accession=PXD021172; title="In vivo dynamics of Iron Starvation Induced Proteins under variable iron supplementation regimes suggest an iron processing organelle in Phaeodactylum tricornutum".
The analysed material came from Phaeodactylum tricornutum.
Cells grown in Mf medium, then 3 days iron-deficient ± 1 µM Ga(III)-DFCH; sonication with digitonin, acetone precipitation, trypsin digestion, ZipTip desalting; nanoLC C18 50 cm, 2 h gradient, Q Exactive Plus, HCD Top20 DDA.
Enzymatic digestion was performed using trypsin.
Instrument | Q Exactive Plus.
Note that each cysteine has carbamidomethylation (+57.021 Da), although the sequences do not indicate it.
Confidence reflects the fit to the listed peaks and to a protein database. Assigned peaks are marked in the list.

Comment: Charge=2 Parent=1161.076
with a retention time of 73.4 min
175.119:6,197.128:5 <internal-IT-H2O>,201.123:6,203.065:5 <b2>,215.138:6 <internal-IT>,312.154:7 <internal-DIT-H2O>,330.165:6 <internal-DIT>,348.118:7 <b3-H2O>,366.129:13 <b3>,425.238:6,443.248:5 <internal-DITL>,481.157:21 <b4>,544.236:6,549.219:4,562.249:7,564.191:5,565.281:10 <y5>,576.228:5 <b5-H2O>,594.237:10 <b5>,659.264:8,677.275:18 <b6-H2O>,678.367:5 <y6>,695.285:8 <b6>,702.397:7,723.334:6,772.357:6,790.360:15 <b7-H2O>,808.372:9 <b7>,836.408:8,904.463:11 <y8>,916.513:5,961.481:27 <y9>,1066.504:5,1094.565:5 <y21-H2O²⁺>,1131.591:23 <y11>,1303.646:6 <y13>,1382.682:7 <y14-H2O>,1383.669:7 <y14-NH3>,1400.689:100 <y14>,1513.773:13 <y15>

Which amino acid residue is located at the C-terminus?
Lysine (K).

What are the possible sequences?
DSYDITLLPGDGIGPEITESTK (confidence 0.99)

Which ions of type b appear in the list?
b2, b3, b4, b5, b6 and b7.

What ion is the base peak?
You are looking at y14 at m/z 1400.689, which corresponds to the last 14 residues (PGDGIGPEITESTK), charge 1+.

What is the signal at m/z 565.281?
The ion y5 gives the peak at m/z 565.281; it corresponds to the last 5 residues (TESTK), charge 1+.

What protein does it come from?
Isopropylmalate dehydrogenase-like domain-containing protein (PTTT1_LOCUS8286, A0A8J9S3R3), residues 45 to 66.